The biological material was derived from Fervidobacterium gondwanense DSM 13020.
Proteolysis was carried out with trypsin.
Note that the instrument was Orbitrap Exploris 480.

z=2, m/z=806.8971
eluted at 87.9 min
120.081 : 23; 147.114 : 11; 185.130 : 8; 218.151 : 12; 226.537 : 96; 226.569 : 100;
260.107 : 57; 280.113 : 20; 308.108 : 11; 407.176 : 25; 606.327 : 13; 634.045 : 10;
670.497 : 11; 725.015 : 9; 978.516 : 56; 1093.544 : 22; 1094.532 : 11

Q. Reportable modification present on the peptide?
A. The answer is yes: carbamidomethylation on C2.

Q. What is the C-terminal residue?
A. It is lysine (K).

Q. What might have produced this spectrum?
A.
* VC[Carbamidomethyl]FIDPFQGTVMAK (confident, 99%)

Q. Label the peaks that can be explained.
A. 260.107 b(2) | 978.516 y(9) | 407.176 b(3) | 120.081 Imm-F | 1093.544 y(10) | 280.113 int C[Carbamidomethyl]F-28 | 606.327 y(6) | 218.151 y(2) | 308.108 int C[Carbamidomethyl]F | 147.114 y(1)

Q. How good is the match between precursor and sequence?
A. The mass error is +0.4 ppm, as the calculated m/z is 806.8967.